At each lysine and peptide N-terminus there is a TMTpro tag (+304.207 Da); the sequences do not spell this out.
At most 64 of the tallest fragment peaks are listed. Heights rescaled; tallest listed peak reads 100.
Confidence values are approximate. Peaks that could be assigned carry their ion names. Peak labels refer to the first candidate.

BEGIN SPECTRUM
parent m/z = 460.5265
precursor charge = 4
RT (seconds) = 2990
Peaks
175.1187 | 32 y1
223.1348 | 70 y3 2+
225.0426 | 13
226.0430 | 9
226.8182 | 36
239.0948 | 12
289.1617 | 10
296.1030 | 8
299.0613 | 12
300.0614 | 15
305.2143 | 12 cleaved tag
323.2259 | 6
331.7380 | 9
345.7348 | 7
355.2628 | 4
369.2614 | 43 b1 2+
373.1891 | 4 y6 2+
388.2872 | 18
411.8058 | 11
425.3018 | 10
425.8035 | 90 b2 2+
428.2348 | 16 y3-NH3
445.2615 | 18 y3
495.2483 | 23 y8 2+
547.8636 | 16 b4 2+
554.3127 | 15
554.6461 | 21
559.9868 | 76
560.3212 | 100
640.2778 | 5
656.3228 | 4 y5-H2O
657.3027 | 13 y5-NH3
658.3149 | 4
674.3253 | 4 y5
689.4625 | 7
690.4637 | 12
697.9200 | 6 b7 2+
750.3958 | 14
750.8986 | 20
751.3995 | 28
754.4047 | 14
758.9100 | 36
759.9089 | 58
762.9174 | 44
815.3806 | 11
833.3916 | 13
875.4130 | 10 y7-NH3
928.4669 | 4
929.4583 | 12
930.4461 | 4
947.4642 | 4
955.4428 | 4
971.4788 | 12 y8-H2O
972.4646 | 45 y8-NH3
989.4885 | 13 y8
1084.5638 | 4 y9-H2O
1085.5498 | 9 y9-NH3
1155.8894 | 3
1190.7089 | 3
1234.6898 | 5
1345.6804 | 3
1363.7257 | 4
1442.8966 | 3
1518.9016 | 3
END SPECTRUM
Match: KLPFANDNRR
Confidence: confident
Mods: only the fixed ones; Chemical formula: C69[13C]14H137N21[15N]4O21; Calculated mass: 1838.0772 Da; Bonds covered: 6 of 9; Protein match: Endonuclease/exonuclease/phosphatase domain-containing protein (Bd3586, Q6MHG0); Taxon: Bdellovibrio bacteriovorus; Observed mass: 1838.077 Da; Residues the ladder does not order: P3-F4, N6-D7, N8-R9

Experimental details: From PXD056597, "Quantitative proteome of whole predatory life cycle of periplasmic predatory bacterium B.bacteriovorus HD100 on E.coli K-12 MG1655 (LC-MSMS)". This sample is of Bdellovibrio bacteriovorus HD100 origin. Experimental condition: strain: HD100 and K-12 MG1655; material: cell pellet; genotype: wild type; medium: Ca/HEPES buffer. The proteins underwent trypsin digestion. Measurements were performed with Orbitrap Fusion Lumos as the instrument.